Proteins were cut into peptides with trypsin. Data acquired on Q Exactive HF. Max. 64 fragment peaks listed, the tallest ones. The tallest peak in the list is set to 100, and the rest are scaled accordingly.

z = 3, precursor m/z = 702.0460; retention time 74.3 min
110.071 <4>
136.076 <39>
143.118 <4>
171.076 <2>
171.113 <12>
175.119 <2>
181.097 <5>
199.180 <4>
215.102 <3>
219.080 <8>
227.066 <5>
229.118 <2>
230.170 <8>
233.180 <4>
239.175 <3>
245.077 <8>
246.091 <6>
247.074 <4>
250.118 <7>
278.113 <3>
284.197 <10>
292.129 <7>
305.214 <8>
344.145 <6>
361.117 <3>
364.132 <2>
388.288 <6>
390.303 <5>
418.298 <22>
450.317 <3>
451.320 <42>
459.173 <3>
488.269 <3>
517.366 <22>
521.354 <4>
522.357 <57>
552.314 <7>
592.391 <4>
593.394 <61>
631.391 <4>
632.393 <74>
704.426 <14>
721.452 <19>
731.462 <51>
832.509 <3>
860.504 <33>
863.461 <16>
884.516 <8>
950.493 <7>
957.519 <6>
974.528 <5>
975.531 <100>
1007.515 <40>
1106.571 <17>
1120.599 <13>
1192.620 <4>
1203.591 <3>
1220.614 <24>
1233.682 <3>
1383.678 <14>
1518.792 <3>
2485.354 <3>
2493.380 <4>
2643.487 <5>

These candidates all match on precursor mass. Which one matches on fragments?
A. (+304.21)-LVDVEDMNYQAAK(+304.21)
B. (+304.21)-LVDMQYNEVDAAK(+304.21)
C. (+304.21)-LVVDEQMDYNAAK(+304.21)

A
b and y ion matches: 14 for A, 6 for B and 7 for C.

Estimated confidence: almost certain
Peak labels:
| m/z | ion |
|---|---|
| 136.076 | Y immonium |
| 215.102 | internal VD |
| 219.080 | internal DM-CO |
| 227.066 | internal ED-H2O |
| 229.118 | internal VE |
| 245.077 | internal ED |
| 246.091 | internal MN |
| 247.074 | internal DM |
| 250.118 | internal NY-CO |
| 278.113 | internal NY |
| 292.129 | internal YQ |
| 305.214 | intact tag |
| 344.145 | internal DVE |
| 361.117 | internal DMN |
| 390.303 | a1 |
| 418.298 | b1 |
| 451.320 | y1 |
| 459.173 | internal DVED |
| 517.366 | b2 |
| 522.357 | y2 |
| 593.394 | y3 |
| 632.393 | b3 |
| 704.426 | y4-NH3 |
| 721.452 | y4 |
| 731.462 | b4 |
| 832.509 | a5 |
| 860.504 | b5 |
| 884.516 | y5 |
| 957.519 | b6-H2O |
| 975.531 | b6 |
| 1106.571 | b7 |
| 1192.620 | a8 |
| 1203.591 | b8-NH3 |
| 1220.614 | b8 |
| 1383.678 | b9 |